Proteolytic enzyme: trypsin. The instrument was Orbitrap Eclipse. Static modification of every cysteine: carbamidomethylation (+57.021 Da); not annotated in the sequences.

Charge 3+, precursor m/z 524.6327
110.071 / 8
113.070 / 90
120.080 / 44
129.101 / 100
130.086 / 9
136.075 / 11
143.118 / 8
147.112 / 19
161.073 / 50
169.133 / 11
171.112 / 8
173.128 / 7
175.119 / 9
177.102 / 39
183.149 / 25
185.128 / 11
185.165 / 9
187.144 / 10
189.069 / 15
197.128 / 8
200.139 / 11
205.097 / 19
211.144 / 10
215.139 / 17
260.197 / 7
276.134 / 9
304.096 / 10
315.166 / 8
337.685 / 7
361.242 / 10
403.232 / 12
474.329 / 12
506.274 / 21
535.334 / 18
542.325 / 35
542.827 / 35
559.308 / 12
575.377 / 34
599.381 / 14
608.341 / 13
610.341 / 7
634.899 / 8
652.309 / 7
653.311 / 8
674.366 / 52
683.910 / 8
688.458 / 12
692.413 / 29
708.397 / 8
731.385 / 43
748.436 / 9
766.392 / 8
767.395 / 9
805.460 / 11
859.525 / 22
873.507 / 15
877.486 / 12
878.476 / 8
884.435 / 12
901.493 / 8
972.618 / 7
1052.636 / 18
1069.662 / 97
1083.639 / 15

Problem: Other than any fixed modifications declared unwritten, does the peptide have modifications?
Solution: No modifications to list.

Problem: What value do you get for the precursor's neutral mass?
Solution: The value is 1570.876 Da, the product of (m/z − 1.00728) and 3.

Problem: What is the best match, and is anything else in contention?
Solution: GMDAKPIGNLTLTIK
Probability: 99%

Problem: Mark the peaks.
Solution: 129.101: y1-H2O; 130.086: y1-NH3; 147.112: y1; 161.073: a2; 189.069: b2; 260.197: y2; 304.096: b3; 315.166: DAK internal; 361.242: y3; 474.329: y4; 535.334: y10^2+; 575.377: y5; 599.381: y11^2+; 634.899: y12^2+; 688.458: y6; 692.413: y13^2+; 859.525: y8; 884.435: b9; 1052.636: y10-NH3; 1069.662: y10
Another precursor seems to contribute: GFALVPIAKPEVTTK, charge 3, m/z 524.31; its peaks: 205.097: b2; 276.134: b3; 674.366: y6; 873.507: y8; 1083.639: y10